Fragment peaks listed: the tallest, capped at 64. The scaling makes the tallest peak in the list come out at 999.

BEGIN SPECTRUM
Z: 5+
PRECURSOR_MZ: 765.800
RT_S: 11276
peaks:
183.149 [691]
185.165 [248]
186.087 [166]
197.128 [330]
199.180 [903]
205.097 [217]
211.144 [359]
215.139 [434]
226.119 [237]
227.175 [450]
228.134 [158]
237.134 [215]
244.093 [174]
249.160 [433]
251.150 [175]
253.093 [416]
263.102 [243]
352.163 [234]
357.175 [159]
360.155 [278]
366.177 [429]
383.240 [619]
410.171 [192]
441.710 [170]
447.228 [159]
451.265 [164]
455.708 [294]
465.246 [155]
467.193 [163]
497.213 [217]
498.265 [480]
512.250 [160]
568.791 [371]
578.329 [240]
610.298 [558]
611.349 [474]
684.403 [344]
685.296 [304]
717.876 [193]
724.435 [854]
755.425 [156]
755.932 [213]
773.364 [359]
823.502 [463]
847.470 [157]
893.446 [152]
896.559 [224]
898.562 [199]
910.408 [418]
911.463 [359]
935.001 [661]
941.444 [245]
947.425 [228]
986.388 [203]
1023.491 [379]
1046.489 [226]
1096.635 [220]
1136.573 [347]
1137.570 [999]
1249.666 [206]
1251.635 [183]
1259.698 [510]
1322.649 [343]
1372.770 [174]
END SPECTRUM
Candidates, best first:
1. ILTM[Oxidation]DLHAPQIQGFFDIPFDHLYSSVVLIDHVK, probability 90%
Mods: oxidation on M4
Matched intensity: 52%
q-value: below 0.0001
Source protein: Ribose-phosphate pyrophosphokinase (prs, Q8KCQ2)
Species: Chlorobaculum tepidum
Explained peaks: a2 at 199.180 | b2 at 227.175 | internal-GFF at 352.163 | internal-PFD at 360.155 | internal-DLH at 366.177 | y3 at 383.240 | internal-FFD at 410.171 | b8-H2O^2+ at 447.228 | internal-IDHV at 465.246 | internal-GFFD at 467.193 | internal-PFDH at 497.213 | y4 at 498.265 | b10^2+ at 568.791 | internal-PFDHL at 610.298 | y5 at 611.349 | b13^2+ at 717.876 | y6 at 724.435 | y13^2+ at 755.425 | y13^2+ isotope at 755.932 | internal-PFDHLY at 773.364 | y7 at 823.502 | b8-CH4SO at 847.470 | b8-H2O at 893.446 | b8 at 911.463 | y16^2+ at 935.001 | y10 at 1096.635 | b10 at 1136.573 | b11 at 1249.666 | y11 at 1259.698 | y12 at 1372.770

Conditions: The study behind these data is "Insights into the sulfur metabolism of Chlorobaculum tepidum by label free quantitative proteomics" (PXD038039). In terms of species, the sample is from Chlorobaculum tepidum TLS. Sample conditions: material: whole cell lysate; time: 40 hours post incubation. Protein cleavage by trypsin. The data were collected using HCD fragmentation.